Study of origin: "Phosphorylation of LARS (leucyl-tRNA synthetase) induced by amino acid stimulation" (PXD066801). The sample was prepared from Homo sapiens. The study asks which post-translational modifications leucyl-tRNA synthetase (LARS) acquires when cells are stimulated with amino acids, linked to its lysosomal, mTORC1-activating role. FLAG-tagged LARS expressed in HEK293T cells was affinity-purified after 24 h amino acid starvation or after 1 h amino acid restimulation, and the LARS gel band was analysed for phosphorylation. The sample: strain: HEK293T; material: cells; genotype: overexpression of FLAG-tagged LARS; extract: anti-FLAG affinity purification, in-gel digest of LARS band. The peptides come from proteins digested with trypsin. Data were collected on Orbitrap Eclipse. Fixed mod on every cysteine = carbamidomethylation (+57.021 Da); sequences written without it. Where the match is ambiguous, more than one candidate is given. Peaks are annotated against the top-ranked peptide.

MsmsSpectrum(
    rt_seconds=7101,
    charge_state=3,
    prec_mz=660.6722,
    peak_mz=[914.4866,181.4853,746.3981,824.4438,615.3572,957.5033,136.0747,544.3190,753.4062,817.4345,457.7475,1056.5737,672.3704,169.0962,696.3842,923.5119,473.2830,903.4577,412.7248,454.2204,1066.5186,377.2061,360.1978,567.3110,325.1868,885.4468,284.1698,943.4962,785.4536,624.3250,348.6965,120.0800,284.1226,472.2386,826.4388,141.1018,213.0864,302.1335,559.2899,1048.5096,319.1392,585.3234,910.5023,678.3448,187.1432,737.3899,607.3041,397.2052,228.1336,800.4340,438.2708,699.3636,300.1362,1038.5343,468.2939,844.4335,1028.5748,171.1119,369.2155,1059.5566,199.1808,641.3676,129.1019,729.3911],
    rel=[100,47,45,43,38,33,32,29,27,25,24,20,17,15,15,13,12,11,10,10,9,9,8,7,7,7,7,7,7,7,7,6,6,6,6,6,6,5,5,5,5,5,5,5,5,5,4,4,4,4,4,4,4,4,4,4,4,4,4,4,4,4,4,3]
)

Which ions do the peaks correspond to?
| m/z | ion |
|---|---|
| 120.0800 | immonium F |
| 136.0747 | immonium Y |
| 141.1018 | internal-PA-CO |
| 169.0962 | internal-PA |
| 171.1119 | internal-LG |
| 213.0864 | b2-H2O |
| 228.1336 | internal-IN |
| 284.1226 | b3-H2O |
| 300.1362 | internal-PAM |
| 302.1335 | b3 |
| 319.1392 | internal-GGFG |
| 360.1978 | y3 |
| 397.2052 | b4-H2O |
| 457.7475 | y9²⁺ |
| 472.2386 | b5 |
| 473.2830 | y4 |
| 544.3190 | y5 |
| 567.3110 | b6-H2O |
| 585.3234 | b6 |
| 615.3572 | y6 |
| 699.3636 | b8 |
| 746.3981 | y7 |
| 817.4345 | y8 |
| 885.4468 | b10-H2O |
| 903.4577 | b10 |
| 914.4866 | y9 |
| 1048.5096 | b11-H2O |
| 1066.5186 | b11 |

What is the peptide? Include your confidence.
ETALGIGGFGYPAMAAINAR - 0.99

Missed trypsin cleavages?
No missed sites.

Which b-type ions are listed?
b3, b5, b6, b8, b10 and b11.

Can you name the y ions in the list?
y3, y4, y5, y6, y7, y8 and y9.

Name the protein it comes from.
Protein disulfide-isomerase A6 (PDIA6, Q15084), residues 346 to 365.